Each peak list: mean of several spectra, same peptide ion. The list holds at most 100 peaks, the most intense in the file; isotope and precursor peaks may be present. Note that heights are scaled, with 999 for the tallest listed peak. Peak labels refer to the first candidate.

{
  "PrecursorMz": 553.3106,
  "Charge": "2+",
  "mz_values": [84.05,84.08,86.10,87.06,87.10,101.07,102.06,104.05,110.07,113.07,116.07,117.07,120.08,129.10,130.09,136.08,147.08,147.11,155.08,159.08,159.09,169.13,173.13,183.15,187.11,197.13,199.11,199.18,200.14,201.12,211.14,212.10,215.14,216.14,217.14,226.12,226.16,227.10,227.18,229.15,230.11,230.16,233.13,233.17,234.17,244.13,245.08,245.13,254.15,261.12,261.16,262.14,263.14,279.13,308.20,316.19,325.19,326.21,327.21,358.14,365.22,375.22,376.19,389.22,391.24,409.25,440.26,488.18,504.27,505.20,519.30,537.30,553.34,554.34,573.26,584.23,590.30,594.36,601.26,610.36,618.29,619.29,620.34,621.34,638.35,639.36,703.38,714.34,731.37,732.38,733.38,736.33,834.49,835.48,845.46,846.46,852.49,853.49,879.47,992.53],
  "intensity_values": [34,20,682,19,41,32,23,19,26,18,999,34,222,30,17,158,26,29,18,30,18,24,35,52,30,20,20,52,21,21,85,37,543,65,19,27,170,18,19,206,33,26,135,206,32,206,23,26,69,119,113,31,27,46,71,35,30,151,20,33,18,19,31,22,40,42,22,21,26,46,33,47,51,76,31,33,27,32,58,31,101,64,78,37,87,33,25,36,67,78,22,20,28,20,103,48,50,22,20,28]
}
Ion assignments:
y1 +K 147.11
y2 +D 262.14
y3 +I 375.22
y4 +E 504.27
y6 +LD 732.38
y7 +L 845.46
y8 +F 992.53
b2 +LF 261.16
y1-H2O 129.10
y1-NH3 130.09
y2-H2O 244.13
a2 233.17
E-H2O immonium 84.05
K-NH3 immonium 84.08
L/I immonium 86.10
E immonium 102.06
F immonium 120.08
L/I immonium M+1 87.10
a2 M+1 234.17
y2-H2O M+1 245.13
y6 M+1 733.38
y7 M+1 846.46
First choice: LFLLDEIDK, 99%
Mods: none | Calculated monoisotopic mass: 1104.6067 Da | Share of listed intensity explained: 29% | Bond coverage: 7 of 8 | From protein: Lon protease (lon, P0A9M0) | Protein positions: 419-427 | Protein's organism: Escherichia coli

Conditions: The material is from Escherichia coli. Acquired with HCD fragmentation.